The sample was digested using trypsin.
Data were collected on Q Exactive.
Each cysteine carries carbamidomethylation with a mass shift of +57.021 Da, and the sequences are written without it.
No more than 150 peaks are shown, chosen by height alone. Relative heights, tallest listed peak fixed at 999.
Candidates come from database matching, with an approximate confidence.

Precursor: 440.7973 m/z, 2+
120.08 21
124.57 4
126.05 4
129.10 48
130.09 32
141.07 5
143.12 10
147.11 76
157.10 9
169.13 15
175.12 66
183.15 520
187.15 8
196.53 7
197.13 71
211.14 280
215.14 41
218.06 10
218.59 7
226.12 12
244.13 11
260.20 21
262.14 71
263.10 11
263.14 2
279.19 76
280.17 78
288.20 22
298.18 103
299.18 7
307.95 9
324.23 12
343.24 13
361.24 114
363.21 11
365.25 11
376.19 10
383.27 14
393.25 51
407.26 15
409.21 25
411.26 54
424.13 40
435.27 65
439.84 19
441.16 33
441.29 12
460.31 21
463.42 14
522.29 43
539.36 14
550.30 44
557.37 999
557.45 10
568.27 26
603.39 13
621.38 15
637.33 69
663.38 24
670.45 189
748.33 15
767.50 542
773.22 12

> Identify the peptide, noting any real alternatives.
LPLPVTIK (almost certain)

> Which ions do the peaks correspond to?
y(1)-H2O = 129.10, y(1)-NH3 = 130.09, y(1) = 147.11, internal-PV-CO = 169.13, a(2) = 183.15, internal-TI-CO = 187.15, internal-PV = 197.13, b(2) = 211.14, internal-TI = 215.14, y(2) = 260.20, y(5)++ = 279.19, internal-PVT-H2O = 280.17, internal-PVT = 298.18, internal-PVT isotope = 299.18, b(3) = 324.23, y(3)-H2O = 343.24, y(3) = 361.24, internal-PLPV = 407.26, internal-LPVT = 411.26, y(4) = 460.31, y(5)-H2O = 539.36, y(5) = 557.37, b(6)-H2O = 603.39, y(6) = 670.45, y(7) = 767.50

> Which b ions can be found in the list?
b2 and b3.

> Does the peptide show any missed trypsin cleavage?
None.